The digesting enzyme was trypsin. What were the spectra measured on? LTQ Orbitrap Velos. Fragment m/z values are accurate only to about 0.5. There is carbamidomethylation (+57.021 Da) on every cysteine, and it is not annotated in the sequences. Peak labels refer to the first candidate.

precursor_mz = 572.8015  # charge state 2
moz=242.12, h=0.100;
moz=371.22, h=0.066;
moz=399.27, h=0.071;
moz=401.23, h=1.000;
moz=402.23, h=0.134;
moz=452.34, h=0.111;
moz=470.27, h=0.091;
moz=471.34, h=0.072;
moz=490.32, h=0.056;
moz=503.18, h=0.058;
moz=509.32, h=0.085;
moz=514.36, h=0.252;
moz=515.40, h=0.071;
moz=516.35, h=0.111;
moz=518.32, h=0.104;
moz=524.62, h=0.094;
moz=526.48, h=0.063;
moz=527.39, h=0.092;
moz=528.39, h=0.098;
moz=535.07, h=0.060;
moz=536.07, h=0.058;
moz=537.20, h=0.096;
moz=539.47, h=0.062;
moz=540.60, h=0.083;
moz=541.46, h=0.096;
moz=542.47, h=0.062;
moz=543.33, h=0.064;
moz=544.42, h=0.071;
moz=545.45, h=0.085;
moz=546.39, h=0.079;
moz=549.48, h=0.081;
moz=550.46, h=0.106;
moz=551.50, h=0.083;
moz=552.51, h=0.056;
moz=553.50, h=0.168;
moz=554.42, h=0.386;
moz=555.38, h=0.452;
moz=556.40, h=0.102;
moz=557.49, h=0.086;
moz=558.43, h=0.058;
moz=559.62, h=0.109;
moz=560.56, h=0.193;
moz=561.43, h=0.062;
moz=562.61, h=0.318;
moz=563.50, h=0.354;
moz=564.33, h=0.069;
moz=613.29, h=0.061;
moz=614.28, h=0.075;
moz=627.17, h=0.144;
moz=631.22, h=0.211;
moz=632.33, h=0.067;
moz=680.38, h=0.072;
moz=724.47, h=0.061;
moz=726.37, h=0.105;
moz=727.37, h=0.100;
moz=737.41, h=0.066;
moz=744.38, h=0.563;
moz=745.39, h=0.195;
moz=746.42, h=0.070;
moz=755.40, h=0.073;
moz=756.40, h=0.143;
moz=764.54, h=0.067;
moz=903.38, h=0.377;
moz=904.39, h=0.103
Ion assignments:
m/z 401.23: y3 +PER
m/z 514.36: y4 +L
m/z 627.17: y5 +L
m/z 756.40: y6 +E
m/z 903.38: y7 +M[Oxidation]
m/z 452.34: y7++
m/z 516.35: y8++ +Q
m/z 242.12: b2 +LQ
m/z 518.32: b4 +M[Oxidation]E
m/z 631.22: b5 +L
m/z 744.38: b6 +L
m/z 371.22: b3-H2O
m/z 613.29: b5-H2O
m/z 614.28: b5-NH3
m/z 726.37: b6-H2O
m/z 563.50: p-H2O++
m/z 402.23: y3 isotope
m/z 515.40: y4 isotope
m/z 632.33: b5 isotope
m/z 745.39: b6 isotope
m/z 904.39: y7 isotope
Suggested sequence: LQM[Oxidation]ELLPER
Assignment confidence: tentative, 50%
Alternatives: LQM[Oxidation]ELIPER (tentative, 50%)
Measured neutral mass: 1143.588 Da